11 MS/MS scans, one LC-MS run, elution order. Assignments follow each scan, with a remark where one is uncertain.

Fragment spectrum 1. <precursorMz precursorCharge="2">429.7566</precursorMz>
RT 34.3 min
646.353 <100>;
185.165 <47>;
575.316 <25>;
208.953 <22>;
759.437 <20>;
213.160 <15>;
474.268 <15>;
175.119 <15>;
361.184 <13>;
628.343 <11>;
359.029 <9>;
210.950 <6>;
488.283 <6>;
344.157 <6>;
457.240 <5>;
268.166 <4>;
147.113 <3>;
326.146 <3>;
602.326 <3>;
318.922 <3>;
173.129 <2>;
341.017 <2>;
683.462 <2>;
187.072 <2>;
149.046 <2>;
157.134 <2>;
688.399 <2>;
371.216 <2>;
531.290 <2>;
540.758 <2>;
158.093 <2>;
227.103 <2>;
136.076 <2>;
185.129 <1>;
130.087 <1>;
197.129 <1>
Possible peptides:
- VLATLGER - 99%
Monoisotopic mass: 857.4971 Da | Error: +1.8 ppm | Protein match: Myosin light chain 3 (Myl3, P09542) | Taxon: Mus musculus | Measured neutral mass: 857.499 Da
Explained peaks: internal LA-CO at 157.134 | y1-NH3 at 158.093 | y1 at 175.119 | internal LA at 185.129 | a2 at 185.165 | internal GE at 187.072 | b2 at 213.160 | y3-NH3 at 344.157 | y3 at 361.184 | y7-H2O++ at 371.216 | y4-NH3 at 457.240 | y4 at 474.268 | y5 at 575.316 | y6-H2O at 628.343 | y6 at 646.353 | y7 at 759.437

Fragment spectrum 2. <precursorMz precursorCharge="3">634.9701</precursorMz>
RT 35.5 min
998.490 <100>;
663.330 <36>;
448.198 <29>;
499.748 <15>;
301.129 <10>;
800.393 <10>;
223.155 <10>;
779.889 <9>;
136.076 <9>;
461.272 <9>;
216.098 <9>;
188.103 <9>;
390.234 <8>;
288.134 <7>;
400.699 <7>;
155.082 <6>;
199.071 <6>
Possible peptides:
- NTEFYHIPTHSDASK(fo)K - 35%
Measured neutral mass: 1901.888 Da
Explained peaks: imm Y at 136.076 | a2 at 188.103 | b2-NH3 at 199.071 | b2 at 216.098 | internal YH at 301.129 | y3 at 390.234 | y7++ at 400.699 | internal FYH at 448.198 | y4 at 461.272 | y9++ at 499.748 | y6 at 663.330 | y13++ at 779.889 | y7 at 800.393 | y9 at 998.490

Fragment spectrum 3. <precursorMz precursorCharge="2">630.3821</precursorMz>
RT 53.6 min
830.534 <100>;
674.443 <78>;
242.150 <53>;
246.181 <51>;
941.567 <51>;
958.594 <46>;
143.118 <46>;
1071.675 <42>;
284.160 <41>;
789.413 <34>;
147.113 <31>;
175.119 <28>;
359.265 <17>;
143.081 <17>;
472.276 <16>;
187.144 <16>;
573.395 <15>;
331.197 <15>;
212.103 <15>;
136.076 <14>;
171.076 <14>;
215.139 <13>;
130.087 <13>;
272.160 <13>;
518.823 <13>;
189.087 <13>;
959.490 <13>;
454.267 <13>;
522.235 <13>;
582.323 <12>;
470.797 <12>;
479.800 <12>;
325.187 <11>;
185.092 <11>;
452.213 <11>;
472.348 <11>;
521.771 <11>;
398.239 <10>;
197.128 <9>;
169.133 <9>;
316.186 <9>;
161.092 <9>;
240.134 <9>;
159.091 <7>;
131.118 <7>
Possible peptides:
- STLQK(fo)TTLIVK - 90%
Monoisotopic mass: 1258.7497 Da | Error: -0.0 ppm | Protein match: Titin (Ttn, A2ASS6) | Taxon: Mus musculus | Measured neutral mass: 1258.750 Da
Explained peaks: y1-NH3 at 130.087 | y1 at 147.113 | a2 at 161.092 | b2-H2O at 171.076 | internal TL-CO at 187.144 | b2 at 189.087 | internal TL-H2O at 197.128 | internal TL at 215.139 | internal LQ at 242.150 | y2 at 246.181 | b3-H2O at 284.160 | internal TTL at 316.186 | y3 at 359.265 | internal LQK(fo) at 398.239 | y8-H2O++ at 470.797 | internal K(fo)TTL at 472.276 | y4 at 472.348 | y8++ at 479.800 | y5 at 573.395 | y6 at 674.443 | y7 at 830.534 | y8-NH3 at 941.567 | y8 at 958.594 | y9 at 1071.675

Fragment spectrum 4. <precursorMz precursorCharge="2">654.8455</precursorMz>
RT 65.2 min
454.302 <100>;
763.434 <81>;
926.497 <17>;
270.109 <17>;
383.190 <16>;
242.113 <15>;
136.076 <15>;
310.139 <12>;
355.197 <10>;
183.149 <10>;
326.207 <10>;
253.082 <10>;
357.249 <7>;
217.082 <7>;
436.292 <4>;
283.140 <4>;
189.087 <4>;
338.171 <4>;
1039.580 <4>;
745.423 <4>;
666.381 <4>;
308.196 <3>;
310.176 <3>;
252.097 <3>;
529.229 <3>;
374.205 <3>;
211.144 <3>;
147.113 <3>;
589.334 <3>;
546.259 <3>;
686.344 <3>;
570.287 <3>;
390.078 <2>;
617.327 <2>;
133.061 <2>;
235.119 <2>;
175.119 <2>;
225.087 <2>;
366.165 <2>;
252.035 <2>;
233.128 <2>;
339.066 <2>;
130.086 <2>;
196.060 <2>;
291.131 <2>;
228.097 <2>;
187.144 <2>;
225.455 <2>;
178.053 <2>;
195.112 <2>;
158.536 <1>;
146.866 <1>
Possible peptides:
- (cam)-DPIYPPDPPIK - 40%
- D(cam)PIYPPDPPIK - 20%
Measured neutral mass: 1307.676 Da
Explained peaks, assuming the first: y1-NH3 at 130.086 | imm Y at 136.076 | y1 at 147.113 | internal PI-CO at 183.149 | internal PP at 195.112 | internal PI at 211.144 | a2 at 242.113 | b2-H2O at 252.097 | b2 at 270.109 | internal PPI at 308.196 | internal PPD at 310.139 | a3 at 355.197 | y3 at 357.249 | internal PIY at 374.205 | b3 at 383.190 | y4-H2O at 436.292 | y4 at 454.302 | b4 at 546.259 | internal PPDPPI at 617.327 | y6 at 666.381 | y7-H2O at 745.423 | y7 at 763.434 | y8 at 926.497 | y9 at 1039.580

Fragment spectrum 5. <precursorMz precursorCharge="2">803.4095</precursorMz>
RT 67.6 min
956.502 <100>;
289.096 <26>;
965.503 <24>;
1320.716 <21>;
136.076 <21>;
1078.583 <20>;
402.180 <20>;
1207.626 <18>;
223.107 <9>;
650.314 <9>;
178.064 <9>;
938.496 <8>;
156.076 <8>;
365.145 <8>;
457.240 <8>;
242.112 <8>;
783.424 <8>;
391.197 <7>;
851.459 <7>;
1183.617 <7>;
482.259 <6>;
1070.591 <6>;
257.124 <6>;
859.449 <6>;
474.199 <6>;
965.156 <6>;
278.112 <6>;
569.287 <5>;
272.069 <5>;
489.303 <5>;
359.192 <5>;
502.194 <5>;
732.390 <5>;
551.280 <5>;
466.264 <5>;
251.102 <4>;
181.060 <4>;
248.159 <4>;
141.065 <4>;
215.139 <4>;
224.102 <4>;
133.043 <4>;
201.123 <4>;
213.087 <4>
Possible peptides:
- ATSYNLPTSTLSLTH - 90%
Monoisotopic mass: 1604.8046 Da | Error: -0.1 ppm | Protein match: Nebulin (Neb, A0A571BF58) | Taxon: Mus musculus | Measured neutral mass: 1604.804 Da
Explained peaks: imm Y at 136.076 | y1 at 156.076 | b3-H2O at 242.112 | y2 at 257.124 | internal SYN at 365.145 | internal YNL at 391.197 | y4 at 457.240 | b6 at 650.314 | y8 at 859.449 | y9-H2O at 938.496 | y9 at 956.502

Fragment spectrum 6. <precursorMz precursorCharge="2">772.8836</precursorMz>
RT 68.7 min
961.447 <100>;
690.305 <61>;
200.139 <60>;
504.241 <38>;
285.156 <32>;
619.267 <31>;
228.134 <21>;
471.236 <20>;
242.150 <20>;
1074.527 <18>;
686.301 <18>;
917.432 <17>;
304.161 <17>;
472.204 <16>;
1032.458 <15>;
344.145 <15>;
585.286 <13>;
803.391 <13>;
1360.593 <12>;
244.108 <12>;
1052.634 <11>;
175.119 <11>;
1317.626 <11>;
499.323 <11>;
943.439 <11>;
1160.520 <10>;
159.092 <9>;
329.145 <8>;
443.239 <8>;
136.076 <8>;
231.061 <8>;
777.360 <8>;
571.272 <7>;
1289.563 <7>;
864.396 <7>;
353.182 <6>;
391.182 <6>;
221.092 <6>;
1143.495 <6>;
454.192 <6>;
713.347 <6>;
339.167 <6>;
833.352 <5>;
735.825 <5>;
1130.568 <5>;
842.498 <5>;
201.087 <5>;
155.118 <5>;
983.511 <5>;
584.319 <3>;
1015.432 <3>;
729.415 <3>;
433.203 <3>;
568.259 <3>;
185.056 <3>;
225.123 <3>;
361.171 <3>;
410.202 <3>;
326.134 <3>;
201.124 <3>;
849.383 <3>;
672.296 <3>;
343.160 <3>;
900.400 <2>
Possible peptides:
- (cam)-GIGWIPSGSLEDEK - 70%
Measured neutral mass: 1543.753 Da
Explained peaks: imm W at 159.092 | a2 at 200.139 | b2 at 228.134 | b3 at 285.156 | internal PSGS at 329.145 | y3 at 391.182 | a4 at 443.239 | b4 at 471.236 | internal PSGSLE at 571.272 | b5 at 584.319 | y7 at 777.360 | y8 at 864.396 | y9-H2O at 943.439 | y9 at 961.447 | y10 at 1074.527 | y12 at 1317.626

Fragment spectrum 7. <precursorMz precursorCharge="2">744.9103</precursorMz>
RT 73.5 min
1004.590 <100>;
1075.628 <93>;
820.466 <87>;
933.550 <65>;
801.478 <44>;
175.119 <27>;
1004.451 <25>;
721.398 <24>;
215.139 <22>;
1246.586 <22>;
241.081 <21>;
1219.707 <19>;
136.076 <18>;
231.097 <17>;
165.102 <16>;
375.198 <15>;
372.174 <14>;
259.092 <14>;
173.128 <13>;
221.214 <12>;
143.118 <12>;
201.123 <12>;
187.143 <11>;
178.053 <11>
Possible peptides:
- GLNEAAIVNK(fo)YLR - 85%
Monoisotopic mass: 1487.8096 Da | Error: -2.4 ppm | Protein match: Myomesin-1 (Myom1, Q62234) | Taxon: Mus musculus | Measured neutral mass: 1487.806 Da
Explained peaks: imm Y at 136.076 | a2 at 143.118 | y1 at 175.119 | y5 at 721.398 | y6 at 820.466 | y7 at 933.550 | y8 at 1004.590 | y9 at 1075.628

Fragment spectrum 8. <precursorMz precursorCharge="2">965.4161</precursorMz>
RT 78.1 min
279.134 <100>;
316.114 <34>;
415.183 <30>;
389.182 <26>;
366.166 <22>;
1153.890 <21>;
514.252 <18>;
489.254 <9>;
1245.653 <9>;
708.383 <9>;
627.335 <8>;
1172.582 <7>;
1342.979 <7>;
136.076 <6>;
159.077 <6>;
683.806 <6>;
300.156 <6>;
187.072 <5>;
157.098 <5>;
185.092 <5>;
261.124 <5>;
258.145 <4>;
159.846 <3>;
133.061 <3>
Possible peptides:
- DAEVVLC(cam)GGTESMSQSPY - 90%
Monoisotopic mass: 1928.8132 Da | Error: +2.3 ppm | Protein match: 3-ketoacyl-CoA thiolase, mitochondrial (Acaa2, Q8BWT1) | Taxon: Mus musculus | Measured neutral mass: 1928.818 Da
Explained peaks: imm Y at 136.076 | internal SP-CO at 157.098 | a2 at 159.077 | internal SP at 185.092 | b2 at 187.072 | y2-H2O at 261.124 | y2 at 279.134 | internal AEV at 300.156 | b3 at 316.114 | y3 at 366.166 | b4 at 415.183 | b5 at 514.252 | b6 at 627.335

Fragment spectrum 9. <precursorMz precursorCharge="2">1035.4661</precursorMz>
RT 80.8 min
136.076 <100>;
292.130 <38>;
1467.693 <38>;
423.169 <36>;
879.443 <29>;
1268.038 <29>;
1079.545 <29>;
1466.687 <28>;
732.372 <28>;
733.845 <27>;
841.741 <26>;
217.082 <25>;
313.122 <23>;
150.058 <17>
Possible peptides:
- SEAPPHIFSISDNAYQYM - 90%
Monoisotopic mass: 2068.9200 Da | Error: -1.2 ppm | Measured neutral mass: 2068.918 Da
Explained peaks: imm Y at 136.076 | y1 at 150.058 | b2 at 217.082 | internal YQ at 292.130 | y2 at 313.122 | y3-H2O at 423.169 | b7 at 732.372 | b14++ at 733.845 | b8 at 879.443 | b10 at 1079.545 | b14 at 1466.687 | b14 iso1 at 1467.693

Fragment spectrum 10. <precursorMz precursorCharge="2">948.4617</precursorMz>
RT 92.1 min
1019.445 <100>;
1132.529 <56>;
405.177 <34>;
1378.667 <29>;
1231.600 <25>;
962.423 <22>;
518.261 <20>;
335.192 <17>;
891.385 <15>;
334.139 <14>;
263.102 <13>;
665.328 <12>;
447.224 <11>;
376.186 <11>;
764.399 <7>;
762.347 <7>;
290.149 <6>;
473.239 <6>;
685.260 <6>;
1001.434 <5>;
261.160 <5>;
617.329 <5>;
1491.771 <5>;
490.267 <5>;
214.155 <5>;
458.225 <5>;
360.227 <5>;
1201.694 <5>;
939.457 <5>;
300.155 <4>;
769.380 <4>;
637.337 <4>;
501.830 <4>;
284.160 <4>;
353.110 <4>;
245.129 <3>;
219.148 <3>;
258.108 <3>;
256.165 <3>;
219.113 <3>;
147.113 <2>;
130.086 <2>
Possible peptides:
- AAFDIFVLGAED(-h2o)GC(cam)ISTK - 85%
Monoisotopic mass: 1894.9135 Da | Error: -2.5 ppm | Protein match: Troponin C, slow skeletal and cardiac muscles (Tnnc1, P19123) | Taxon: Mus musculus | Measured neutral mass: 1894.909 Da
Explained peaks: y1-NH3 at 130.086 | y1 at 147.113 | internal AF at 219.113 | internal GAE at 258.108 | internal IF at 261.160 | internal FD at 263.102 | b3 at 290.149 | internal AFD at 334.139 | y3 at 335.192 | internal IFV at 360.227 | internal FDI at 376.186 | b4 at 405.177 | internal AFDI at 447.224 | a5 at 490.267 | b5 at 518.261 | a6 at 637.337 | b6 at 665.328 | y7 at 762.347 | b7 at 764.399 | y8 at 891.385 | prec-H2O++ at 939.457 | y9 at 962.423 | y10-H2O at 1001.434 | y10 at 1019.445 | y11 at 1132.529 | b12 at 1231.600 | y13 at 1378.667

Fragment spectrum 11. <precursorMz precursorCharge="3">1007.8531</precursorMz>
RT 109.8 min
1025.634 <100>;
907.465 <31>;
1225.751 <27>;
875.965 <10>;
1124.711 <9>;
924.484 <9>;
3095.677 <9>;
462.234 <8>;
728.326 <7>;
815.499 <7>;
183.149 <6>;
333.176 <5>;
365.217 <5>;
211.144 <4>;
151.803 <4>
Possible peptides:
- EDVGTYELC(cam)VSNTAGSITVPITVIVLDR - 60%
Measured neutral mass: 3020.537 Da
Explained peaks: internal PI-CO at 183.149 | internal PI at 211.144 | y7 at 815.499 | y9 at 1025.634 | y10 at 1124.711 | y11 at 1225.751

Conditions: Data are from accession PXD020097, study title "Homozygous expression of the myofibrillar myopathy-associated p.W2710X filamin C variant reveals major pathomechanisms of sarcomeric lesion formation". This one is from Mus musculus. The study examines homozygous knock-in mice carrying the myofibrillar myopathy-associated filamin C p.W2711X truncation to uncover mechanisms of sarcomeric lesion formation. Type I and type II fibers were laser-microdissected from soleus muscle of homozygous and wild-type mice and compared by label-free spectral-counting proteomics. Laser microdissection of type I and II soleus fiber sarcoplasm; formic acid lysis, reduction/alkylation, tryptic digestion; ~200 ng peptides on UltiMate 3000 nano LC coupled to Q Exactive, label-free DDA; Mascot search, spectral counting. The sample: material: soleus muscle fiber sarcoplasm, laser-microdissected; extract: tryptic digest. Proteolytic enzyme: trypsin. Acquired on Q Exactive.